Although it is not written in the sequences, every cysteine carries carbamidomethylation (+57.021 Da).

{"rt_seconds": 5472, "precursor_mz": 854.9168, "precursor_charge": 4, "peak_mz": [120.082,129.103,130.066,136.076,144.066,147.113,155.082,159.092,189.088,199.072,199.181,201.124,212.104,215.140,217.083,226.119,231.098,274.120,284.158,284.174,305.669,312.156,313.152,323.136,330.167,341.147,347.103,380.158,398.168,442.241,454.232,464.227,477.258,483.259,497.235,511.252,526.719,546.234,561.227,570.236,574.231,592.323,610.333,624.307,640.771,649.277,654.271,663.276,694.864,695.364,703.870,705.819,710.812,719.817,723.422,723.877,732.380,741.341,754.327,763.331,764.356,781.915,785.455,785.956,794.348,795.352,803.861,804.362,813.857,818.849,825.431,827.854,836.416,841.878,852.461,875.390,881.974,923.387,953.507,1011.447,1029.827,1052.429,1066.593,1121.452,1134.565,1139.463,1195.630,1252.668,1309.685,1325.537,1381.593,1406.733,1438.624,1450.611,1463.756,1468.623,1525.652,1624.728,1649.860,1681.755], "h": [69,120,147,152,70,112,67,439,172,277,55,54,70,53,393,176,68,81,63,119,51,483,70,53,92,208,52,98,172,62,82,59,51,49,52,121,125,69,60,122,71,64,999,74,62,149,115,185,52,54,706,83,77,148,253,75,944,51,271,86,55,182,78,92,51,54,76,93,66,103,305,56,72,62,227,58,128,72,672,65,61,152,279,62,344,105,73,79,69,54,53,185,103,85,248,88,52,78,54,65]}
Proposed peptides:
#1 DTLPQSESHQEESWLSVGPGGEITELPASAHK (confident, 99%)
Modified residues: none | Theoretical neutral mass: 3415.6168 Da | Precursor error: +6.2 ppm | Intensity explained: 69% | Bond coverage: 20 of 31 | Species: Homo sapiens | Order not fixed by the main ion series: D1-T2, P4-E12, P27-A28, S29-A30
Annotation: y1-H2O 129.10, y1 147.11, internal-GP 155.08, imm. W 159.09, a2 189.09, b2-H2O 199.07, internal-LS 201.12, internal-GPG 212.10, internal-TL 215.14, b2 217.08, internal-PQ 226.12, internal-TE 231.10, internal-SW 274.12, y2 284.17, y6^2+ 305.67, b3-H2O 312.16, internal-PQS 313.15, b3 330.17, internal-PGGE 341.15, y4 442.24, internal-PGGEI 454.23, internal-PASAH 464.23, y9^2+ 477.26, y6-H2O 592.32, y6 610.33, b6-H2O 624.31, y14-H2O^2+ 694.86, y14-H2O^2+ iso1 695.36, y14^2+ 703.87, y7 723.42, y15^2+ 732.38, b7-NH3 754.33, y16^2+ 781.92, b14-H2O^2+ 818.85, y17^2+ 825.43, b14^2+ 827.85, y8 852.46, b15-H2O^2+ 875.39, y18^2+ 881.97, y9 953.51, y29^3+ 1029.83, y10 1066.59, y11 1195.63, y12 1252.67, y13 1309.69, b12 1381.59, y14 1406.73, b13-H2O 1450.61, y15 1463.76, b13 1468.62, y17 1649.86

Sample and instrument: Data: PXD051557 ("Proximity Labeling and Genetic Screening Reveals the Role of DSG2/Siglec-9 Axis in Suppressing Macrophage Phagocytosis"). Sample organism: Homo sapiens. Recorded for this sample: strain: A375 melanoma cell line; material: cells; extract: streptavidin enrichment of biotinylated proteins. Peptides were produced with trypsin as the protease. Spectra from Q Exactive, fragmentation method HCD.